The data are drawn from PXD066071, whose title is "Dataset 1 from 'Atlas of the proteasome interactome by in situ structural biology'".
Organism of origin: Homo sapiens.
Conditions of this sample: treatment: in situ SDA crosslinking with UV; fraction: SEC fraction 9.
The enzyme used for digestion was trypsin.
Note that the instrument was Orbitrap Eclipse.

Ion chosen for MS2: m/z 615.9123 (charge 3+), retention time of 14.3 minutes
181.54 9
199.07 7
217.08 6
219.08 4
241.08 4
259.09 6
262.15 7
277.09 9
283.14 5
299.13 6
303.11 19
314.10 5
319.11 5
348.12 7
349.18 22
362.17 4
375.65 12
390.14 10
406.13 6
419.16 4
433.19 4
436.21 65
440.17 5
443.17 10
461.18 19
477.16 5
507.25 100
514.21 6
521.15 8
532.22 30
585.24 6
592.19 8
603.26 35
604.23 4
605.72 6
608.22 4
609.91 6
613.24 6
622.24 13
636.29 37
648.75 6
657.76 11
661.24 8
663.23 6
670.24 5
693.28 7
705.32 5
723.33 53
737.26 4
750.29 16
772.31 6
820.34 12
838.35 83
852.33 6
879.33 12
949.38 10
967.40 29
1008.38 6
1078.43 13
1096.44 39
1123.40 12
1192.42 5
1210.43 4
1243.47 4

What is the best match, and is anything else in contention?
AAC[+57.0215]SAAAM[+15.9949]EEDSEASSSR
Match confidence: secure, 99%

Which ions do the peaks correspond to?
199.07 int(SE-H2O), 217.08 int(SE), 219.08 int(AM[+15.9949]), 241.08 int(EE-H2O), 259.09 int(EE), 262.15 y2, 277.09 int(M[+15.9949]E), 303.11 b3, 319.11 int(AC[+57.0215]S), 348.12 int(AM[+15.9949]E), 349.18 y3, 362.17 y7^2, 390.14 b4, 406.13 int(M[+15.9949]EE), 419.16 int(AAM[+15.9949]E), 433.19 a5, 436.21 y4, 443.17 b5-H2O, 461.18 b5, 477.16 int(AM[+15.9949]EE), 507.25 y5, 514.21 b6-H2O, 521.15 int(M[+15.9949]EED), 532.22 b6, 585.24 b7-H2O, 603.26 b7, 609.91 precursor-H2O^3, 613.24 y11-H2O^2, 622.24 y11^2, 636.29 y6, 648.75 y12-H2O^2, 657.76 y12^2, 693.28 y13^2, 705.32 y7-H2O, 723.33 y7, 750.29 b8, 772.31 y15^2, 820.34 y8-H2O, 838.35 y8, 852.33 y16^2, 879.33 b9, 949.38 y9-H2O, 967.40 y9, 1008.38 b10, 1078.43 y10-H2O, 1096.44 y10, 1123.40 b11, 1192.42 b12-H2O, 1210.43 b12, 1243.47 y11